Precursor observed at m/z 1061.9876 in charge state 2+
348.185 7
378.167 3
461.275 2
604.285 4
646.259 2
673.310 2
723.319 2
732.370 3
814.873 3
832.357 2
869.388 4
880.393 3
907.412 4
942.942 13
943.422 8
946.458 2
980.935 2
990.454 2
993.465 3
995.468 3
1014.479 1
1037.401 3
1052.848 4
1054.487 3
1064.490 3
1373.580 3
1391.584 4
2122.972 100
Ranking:
1. HTHIDKPDC[Carbamidomethyl]SGPAMDISNK, probability 90%
Mods: carbamidomethylation on C9
Molecular formula: C87H139N27O31S2
Calculated mass: 2121.9572 Da
Error: +1.6 ppm
Intensity explained: 73%
Bonds covered: 7 of 18
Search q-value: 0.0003
Protein: Transmembrane 9 superfamily member 2 (Tm9sf2, P58021)
Location: 241-259
Neutral mass: 2121.961 Da
Ions assigned: 348.19 y3, 461.28 y4, 604.29 b5, 673.31 b12²⁺, 732.37 b6, 942.94 y17²⁺, 993.47 y18²⁺, 1373.58 y13-H2O, 1391.58 y13, 2122.97 precursor

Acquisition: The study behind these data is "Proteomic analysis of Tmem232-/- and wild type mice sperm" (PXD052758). Biological source: Mus musculus. Sample details: material: sperm from caudal epididymis; time: 8 weeks old; multiplexed genotypes: Tmem232 knockout and wild type. Protease used: trypsin. Acquired on timsTOF Pro. The software merged each recognised isotope cluster into one peak at charge 1.